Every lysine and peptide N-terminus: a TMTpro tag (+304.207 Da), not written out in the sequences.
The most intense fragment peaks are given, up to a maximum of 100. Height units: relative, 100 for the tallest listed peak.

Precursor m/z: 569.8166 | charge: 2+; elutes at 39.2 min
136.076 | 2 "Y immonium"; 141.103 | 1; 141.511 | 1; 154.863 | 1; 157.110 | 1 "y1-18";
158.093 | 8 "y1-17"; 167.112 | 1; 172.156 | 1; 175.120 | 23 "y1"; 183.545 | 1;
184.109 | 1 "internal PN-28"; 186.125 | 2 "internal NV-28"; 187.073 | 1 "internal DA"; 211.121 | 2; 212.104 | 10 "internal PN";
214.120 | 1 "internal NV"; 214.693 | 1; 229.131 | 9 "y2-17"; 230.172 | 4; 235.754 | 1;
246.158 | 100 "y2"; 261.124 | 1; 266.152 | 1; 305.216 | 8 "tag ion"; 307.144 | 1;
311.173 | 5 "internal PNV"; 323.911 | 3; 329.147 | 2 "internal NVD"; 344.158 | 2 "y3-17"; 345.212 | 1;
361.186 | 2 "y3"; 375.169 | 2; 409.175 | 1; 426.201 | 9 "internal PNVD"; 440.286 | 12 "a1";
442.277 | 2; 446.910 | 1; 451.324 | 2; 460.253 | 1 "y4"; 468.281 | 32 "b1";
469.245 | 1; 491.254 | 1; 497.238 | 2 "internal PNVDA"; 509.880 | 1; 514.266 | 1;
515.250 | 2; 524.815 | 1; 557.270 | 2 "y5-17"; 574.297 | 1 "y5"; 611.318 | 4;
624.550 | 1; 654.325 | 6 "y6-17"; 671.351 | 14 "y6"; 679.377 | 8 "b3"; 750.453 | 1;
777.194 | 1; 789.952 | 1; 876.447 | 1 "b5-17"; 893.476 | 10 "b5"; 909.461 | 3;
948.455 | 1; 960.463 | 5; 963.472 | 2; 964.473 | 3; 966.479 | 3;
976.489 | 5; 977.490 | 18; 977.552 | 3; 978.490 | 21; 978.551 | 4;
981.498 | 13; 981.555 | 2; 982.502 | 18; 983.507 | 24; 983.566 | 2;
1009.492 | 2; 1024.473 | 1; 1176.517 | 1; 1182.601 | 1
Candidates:
- YPNVDAR (99%)
Calculated monoisotopic mass: 1137.6103 Da | Explained intensity: 60% | Bonds covered: 6 of 6 | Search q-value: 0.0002 | From protein: Ceramide glucosyltransferase (Ugcg, O88693) | Protein's organism: Mus musculus | Order not shown by the fragments: none

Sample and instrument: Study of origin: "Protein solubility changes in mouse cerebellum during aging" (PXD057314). The sample originates from Mus musculus. Experimental condition: run type: fraction series; material: cerebellum; fraction: 54. Enzyme used for proteolysis: trypsin. Acquisition: HCD on Orbitrap Exploris 480.